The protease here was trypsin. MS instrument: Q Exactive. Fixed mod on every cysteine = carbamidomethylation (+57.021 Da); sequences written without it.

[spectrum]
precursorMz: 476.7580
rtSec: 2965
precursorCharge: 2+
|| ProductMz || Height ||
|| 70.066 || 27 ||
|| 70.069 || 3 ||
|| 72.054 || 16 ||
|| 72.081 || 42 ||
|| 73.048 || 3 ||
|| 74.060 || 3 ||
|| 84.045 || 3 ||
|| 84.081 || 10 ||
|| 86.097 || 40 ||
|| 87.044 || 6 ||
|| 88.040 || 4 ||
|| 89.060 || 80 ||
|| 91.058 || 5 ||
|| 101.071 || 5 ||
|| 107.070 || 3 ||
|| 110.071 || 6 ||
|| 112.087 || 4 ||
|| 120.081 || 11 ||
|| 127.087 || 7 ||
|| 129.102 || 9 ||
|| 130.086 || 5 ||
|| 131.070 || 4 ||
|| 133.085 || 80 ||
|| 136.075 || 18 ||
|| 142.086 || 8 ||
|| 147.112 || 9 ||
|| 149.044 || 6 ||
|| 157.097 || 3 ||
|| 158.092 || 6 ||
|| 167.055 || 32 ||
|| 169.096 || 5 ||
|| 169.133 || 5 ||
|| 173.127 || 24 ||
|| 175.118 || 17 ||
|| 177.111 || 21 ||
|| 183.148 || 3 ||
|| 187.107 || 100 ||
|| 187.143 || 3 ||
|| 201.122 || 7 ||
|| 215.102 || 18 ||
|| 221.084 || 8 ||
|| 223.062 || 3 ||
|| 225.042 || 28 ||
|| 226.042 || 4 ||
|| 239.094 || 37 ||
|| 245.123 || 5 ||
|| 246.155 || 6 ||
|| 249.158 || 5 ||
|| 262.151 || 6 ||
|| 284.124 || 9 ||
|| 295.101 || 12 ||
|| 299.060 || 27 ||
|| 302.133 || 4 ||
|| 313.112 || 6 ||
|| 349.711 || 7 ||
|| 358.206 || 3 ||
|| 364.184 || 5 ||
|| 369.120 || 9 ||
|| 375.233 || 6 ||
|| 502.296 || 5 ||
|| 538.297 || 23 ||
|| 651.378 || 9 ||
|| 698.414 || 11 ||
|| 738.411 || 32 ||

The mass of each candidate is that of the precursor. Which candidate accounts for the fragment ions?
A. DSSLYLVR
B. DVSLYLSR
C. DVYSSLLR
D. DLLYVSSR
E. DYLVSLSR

Which one? B, DVSLYLSR. A count of matched b and y ions gives 1 for A, 8 for B, 3 for C, 2 for D and 3 for E.

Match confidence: high
Peak annotations: 175.118 is y1 | 262.151 is y2 | 375.233 is y3 | 538.297 is y4 | 651.378 is y5 | 738.411 is y6 | 215.102 is b2 | 302.133 is b3 | 158.092 is y1-NH3 | 245.123 is y2-NH3 | 358.206 is y3-NH3 | 284.124 is b3-H2O | 88.040 is a1 | 187.107 is a2 | 364.184 is int SLY | 72.081 is imm. V | 86.097 is imm. L/I | 112.087 is imm. R-NH3 | 136.075 is imm. Y